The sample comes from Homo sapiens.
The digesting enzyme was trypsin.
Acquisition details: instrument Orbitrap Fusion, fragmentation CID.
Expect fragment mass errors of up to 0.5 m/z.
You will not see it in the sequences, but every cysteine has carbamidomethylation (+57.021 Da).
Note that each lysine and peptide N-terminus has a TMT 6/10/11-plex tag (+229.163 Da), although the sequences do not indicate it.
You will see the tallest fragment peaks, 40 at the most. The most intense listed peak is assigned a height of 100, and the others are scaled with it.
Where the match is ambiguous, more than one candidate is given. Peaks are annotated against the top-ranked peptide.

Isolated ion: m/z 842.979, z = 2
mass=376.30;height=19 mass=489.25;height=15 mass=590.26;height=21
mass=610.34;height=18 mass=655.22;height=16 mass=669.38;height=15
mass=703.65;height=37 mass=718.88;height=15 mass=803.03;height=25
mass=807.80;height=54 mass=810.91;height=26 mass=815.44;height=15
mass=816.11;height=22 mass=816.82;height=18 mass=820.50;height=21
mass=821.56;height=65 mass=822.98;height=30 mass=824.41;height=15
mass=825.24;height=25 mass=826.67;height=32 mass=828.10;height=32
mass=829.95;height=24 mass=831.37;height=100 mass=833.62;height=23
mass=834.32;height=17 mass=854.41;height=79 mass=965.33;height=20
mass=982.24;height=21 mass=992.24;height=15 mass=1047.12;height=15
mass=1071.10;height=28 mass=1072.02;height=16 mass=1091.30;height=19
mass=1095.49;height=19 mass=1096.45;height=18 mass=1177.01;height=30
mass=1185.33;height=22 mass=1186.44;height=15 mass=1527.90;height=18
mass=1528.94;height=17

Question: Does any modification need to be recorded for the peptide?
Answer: No, nothing to report.

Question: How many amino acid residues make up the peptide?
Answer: Length: 11 residues.

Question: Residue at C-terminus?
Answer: Lysine, i.e. K.

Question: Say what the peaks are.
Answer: 376.30: y1+ | 489.25: b3+ | 590.26: b4+ | 610.34: y3+ | 831.37: b6+ | 854.41: y5+ | 982.24: y6+ | 1095.49: y7+

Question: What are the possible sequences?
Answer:
#1 GAMTLQPFSFK (very strong)

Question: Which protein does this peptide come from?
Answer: Leucine-rich repeat LGI family member 2 (LGI2, Q8N0V4), residues 463 to 473.

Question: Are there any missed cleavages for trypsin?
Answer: None were missed.

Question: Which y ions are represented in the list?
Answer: y1, y3, y5, y6 and y7.